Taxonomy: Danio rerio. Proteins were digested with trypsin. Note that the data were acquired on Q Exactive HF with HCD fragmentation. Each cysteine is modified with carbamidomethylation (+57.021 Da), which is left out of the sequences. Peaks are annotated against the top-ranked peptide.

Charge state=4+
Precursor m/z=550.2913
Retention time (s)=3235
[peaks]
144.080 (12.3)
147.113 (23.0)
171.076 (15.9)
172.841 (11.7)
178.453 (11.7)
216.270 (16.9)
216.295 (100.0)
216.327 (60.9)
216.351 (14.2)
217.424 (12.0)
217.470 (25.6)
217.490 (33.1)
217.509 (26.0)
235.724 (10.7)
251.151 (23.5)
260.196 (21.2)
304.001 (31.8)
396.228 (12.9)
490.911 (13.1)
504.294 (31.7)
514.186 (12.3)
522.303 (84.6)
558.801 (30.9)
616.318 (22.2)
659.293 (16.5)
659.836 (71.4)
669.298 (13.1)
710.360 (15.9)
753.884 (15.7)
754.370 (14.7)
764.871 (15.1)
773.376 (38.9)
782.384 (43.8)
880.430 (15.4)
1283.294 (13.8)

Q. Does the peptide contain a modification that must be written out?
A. No, there is none to report.

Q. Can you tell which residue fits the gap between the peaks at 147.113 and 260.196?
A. Observed difference: 113.083. Matching residue: leucine or isoleucine (L/I). Residue mass: 113.084.

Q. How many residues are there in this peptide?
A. 20 amino acid residues.

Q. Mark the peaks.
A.
147.113 → y1
260.196 → y2
558.801 → y9(2+)
616.318 → y10(2+)
659.836 → y11(2+)
710.360 → y12(2+)
753.884 → y13(2+)
782.384 → y14(2+)
251.151 → b2
522.303 → b5
773.376 → y14-18(2+)
504.294 → b5-18
754.370 → b15-17(2+)

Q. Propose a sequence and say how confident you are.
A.
1) HLVTALGSTSDSQNLREELK - confident

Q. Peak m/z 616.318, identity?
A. The ion at m/z 616.318 is y10(2+), corresponding to the last 10 residues (DSQNLREELK), charge 2+.

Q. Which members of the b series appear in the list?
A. b2 and b5.

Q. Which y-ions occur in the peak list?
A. y1, y2, y9, y10, y11, y12, y13 and y14.